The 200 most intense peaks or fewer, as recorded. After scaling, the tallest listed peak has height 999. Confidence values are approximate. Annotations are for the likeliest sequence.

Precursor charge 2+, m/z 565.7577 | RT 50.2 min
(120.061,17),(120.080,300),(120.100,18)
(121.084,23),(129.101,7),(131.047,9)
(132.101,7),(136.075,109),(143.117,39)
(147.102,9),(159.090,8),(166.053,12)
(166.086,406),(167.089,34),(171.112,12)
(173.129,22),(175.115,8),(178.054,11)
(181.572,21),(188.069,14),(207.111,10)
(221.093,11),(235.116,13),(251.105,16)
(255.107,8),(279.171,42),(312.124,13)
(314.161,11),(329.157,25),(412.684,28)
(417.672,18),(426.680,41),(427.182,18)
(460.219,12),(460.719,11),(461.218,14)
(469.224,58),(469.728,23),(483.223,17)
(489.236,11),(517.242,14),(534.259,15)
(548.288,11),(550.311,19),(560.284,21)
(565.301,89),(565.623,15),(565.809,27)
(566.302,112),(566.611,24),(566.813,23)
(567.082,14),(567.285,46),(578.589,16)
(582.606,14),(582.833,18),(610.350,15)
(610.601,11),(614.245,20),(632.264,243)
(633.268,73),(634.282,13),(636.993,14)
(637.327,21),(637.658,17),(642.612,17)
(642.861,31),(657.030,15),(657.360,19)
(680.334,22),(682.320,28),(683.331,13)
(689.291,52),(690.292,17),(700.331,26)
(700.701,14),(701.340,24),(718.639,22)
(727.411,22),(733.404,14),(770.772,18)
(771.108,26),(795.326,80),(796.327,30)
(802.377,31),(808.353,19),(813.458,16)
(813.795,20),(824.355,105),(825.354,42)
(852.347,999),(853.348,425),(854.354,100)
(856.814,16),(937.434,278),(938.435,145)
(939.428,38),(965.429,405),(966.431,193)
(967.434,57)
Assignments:
166.086,y(1)+ +F
279.171,y(2)+ +I
802.377,y(7)+
329.157,b(3)+ +GDR
517.242,b(5)+ +ST
632.264,b(6)+ +D
795.326,b(7)+ +Y
852.347,b(8)+ +G
426.680,b(8)++
965.429,b(9)+ +I
483.223,b(9)++
614.245,b(6)-H2O+
417.672,b(8)-H2O++
824.355,a(8)+
937.434,a(9)+
143.117,GI-CO internal
171.112,GI internal
221.093,YG internal
120.080,Imm-F
136.075,Imm-Y
121.084,Imm-F iso1
167.089,y(1)+ iso1
427.182,b(8)++ iso1
633.268,b(6)+ iso1
796.327,b(7)+ iso1
825.354,a(8)+ iso1
853.348,b(8)+ iso1
854.354,b(8)+ iso2
938.435,a(9)+ iso1
966.431,b(9)+ iso1
967.434,b(9)+ iso2
Peptide: GDRSTDYGIF (prob. 0.99)
Chemical formula: C49H71N13O18
Explained intensity: 75%
Backbone bonds with an ion: 6 of 9
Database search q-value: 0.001
Protein: Lysozyme C (LYZ, P61626)
Protein positions: 66-75
Neutral mass: 1129.501 Da
Order taken from the database: G1-R3, S4-T5

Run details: The sample is from Homo sapiens. These are peptides measured without any protease digest. Acquisition: HCD on Orbitrap Eclipse.